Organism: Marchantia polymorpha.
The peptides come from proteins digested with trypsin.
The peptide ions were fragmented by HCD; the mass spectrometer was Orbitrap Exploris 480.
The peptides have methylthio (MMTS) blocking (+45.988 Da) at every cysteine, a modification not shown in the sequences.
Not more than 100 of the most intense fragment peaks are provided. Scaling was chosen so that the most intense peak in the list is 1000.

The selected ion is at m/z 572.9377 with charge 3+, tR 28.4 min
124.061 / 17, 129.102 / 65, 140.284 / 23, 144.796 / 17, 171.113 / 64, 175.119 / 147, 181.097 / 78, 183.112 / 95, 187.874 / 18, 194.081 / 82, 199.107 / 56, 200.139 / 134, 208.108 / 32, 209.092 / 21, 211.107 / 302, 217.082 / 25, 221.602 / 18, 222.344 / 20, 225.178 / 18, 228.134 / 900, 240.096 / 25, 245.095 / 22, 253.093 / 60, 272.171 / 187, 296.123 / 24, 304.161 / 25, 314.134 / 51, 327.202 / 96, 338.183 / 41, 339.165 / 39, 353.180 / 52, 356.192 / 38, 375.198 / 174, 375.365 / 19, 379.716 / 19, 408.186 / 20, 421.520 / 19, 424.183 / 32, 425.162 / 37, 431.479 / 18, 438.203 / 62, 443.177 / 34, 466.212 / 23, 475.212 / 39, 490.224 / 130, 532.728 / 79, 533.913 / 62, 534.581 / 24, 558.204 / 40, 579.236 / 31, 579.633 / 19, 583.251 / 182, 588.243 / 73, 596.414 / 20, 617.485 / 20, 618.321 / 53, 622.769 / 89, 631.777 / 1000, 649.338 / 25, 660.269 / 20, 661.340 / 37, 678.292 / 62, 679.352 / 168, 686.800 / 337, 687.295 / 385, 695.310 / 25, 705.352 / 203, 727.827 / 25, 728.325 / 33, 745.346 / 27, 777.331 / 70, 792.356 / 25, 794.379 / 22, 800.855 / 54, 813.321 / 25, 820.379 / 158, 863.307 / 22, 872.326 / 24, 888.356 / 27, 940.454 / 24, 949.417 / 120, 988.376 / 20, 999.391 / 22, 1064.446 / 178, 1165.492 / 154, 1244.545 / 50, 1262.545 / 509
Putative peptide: VQVQPTDEDSKDAER
Certainty: 0.99
Modifications: none
Formula: C69H113N21O30
Monoisotopic mass: 1715.7962 Da
Mass error: -2.9 ppm
Bonds covered: 13 of 14
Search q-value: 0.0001
Protein: Protein LTV1 homolog (AXG93_1865s1110, A0A176WH87)
Organism: Marchantia polymorpha
Ions assigned:
| m/z | ion |
|---|---|
| 171.113 | internal-PT-CO |
| 175.119 | y1 |
| 181.097 | internal-PT-H2O |
| 199.107 | internal-PT |
| 200.139 | a2 |
| 211.107 | b2-NH3 |
| 217.082 | internal-TD |
| 228.134 | b2 |
| 296.123 | internal-PTD-H2O |
| 304.161 | y2 |
| 314.134 | internal-PTD |
| 327.202 | b3 |
| 353.180 | y6++ |
| 356.192 | internal-QVQ |
| 375.198 | y3 |
| 443.177 | internal-PTDE |
| 466.212 | y8-H2O++ |
| 475.212 | y8++ |
| 490.224 | y4 |
| 532.728 | y9++ |
| 558.204 | internal-PTDED |
| 583.251 | y10++ |
| 618.321 | y5 |
| 622.769 | y11-H2O++ |
| 631.777 | y11++ |
| 686.800 | y12-H2O++ |
| 687.295 | y12-NH3++ |
| 705.352 | y6 |
| 745.346 | y13++ |
| 800.855 | y14-NH3++ |
| 820.379 | y7 |
| 949.417 | y8 |
| 1064.446 | y9 |
| 1165.492 | y10 |
| 1244.545 | y11-H2O |
| 1262.545 | y11 |